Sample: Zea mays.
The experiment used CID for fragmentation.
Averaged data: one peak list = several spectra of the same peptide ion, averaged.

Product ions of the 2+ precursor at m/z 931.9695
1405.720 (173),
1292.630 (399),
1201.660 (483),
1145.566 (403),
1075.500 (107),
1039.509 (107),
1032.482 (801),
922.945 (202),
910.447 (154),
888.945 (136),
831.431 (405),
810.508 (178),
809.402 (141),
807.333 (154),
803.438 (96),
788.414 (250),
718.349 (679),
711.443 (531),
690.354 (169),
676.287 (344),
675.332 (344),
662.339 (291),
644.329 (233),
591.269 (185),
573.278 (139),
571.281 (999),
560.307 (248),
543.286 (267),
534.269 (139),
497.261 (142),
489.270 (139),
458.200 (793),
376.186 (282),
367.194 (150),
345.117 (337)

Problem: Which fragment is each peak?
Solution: [(571.28, "b5"), (1032.48, "y10"), (458.20, "b4"), (718.35, "b6"), (831.43, "b7"), (1145.57, "y11"), (1292.63, "y12"), (675.33, "y7"), (345.12, "b3"), (376.19, "y4"), (543.29, "y6-NH3"), (788.41, "y8"), (560.31, "y6"), (922.95, "precursor-H2O^2+"), (1405.72, "y13"), (690.35, "a6"), (489.27, "y5"), (534.27, "int(C[Carbamidomethyl]IIF)"), (1075.50, "b9"), (803.44, "a7")]

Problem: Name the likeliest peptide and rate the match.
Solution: SPC[Carbamidomethyl]IIFIDEIDAIGGSR - very high, 99%